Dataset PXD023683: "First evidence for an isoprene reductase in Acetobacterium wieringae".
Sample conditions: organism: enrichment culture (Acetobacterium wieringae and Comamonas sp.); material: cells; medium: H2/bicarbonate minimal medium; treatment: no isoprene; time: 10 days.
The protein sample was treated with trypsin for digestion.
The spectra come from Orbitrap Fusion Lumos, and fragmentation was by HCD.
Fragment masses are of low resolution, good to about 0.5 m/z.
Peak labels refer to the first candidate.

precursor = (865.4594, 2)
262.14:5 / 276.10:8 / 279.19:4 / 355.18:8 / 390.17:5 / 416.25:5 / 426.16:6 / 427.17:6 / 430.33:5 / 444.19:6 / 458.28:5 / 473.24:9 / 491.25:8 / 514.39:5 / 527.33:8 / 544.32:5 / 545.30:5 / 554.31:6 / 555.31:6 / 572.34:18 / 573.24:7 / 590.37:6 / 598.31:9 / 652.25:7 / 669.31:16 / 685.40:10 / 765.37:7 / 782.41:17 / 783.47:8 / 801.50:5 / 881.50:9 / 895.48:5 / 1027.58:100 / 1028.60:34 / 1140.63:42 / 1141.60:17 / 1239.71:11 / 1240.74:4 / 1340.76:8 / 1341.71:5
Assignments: 1027.58 y9, 1140.63 y10, 1028.60 y9 isotope, 572.34 b6-H2O, 1141.60 y10 isotope, 782.41 b8-H2O, 1239.71 y11, 685.40 b7-H2O, 473.24 b5-H2O, 1340.76 y12, 491.25 b5, 590.37 b6, 1341.71 y12 isotope, 262.14 b3, 801.50 y7, 390.17 b4, 514.39 y9++, 430.33 y4, 1240.74 y11 isotope
Proposed sequence: GGFQTVIPEQNEAIVK (prob. 0.90)
Monoisotopic mass: 1728.9046 Da
Mass error: -0.2 ppm
Matched intensity: 69%
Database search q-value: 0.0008
Order taken from the database: G1-F3, P8-E9, Q10-E12, A13-K16